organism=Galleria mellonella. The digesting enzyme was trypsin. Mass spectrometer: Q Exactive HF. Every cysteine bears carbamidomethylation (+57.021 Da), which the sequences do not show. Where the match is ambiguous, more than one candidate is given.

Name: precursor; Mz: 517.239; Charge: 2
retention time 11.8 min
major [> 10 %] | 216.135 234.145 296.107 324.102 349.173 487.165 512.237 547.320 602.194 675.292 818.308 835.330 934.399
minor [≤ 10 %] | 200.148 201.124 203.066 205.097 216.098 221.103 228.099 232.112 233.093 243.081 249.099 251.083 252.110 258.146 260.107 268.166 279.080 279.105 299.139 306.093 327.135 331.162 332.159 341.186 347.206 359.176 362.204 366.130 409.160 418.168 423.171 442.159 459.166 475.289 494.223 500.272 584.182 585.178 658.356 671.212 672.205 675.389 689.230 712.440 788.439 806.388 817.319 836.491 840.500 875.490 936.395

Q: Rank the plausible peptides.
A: VVCYYDSK (99%)

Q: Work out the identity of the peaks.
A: 835.330 = y6, 296.107 = internal-CY-CO, 234.145 = y2, 512.237 = y4, 324.102 = internal-CY, 349.173 = y3, 934.399 = y7, 602.194 = internal-CYYD, 487.165 = internal-CYY, 818.308 = y6-NH3, 216.135 = y2-H2O, 260.107 = internal-VC, 817.319 = y6-H2O, 442.159 = internal-YYD, 299.139 = internal-YY-CO, 494.223 = y4-H2O, 366.130 = internal-YDS, 359.176 = b3, 331.162 = y3-H2O, 423.171 = internal-VCY, 327.135 = internal-YY, 418.168 = y6++, 409.160 = y6-H2O++, 203.066 = internal-DS, 232.112 = internal-VC-CO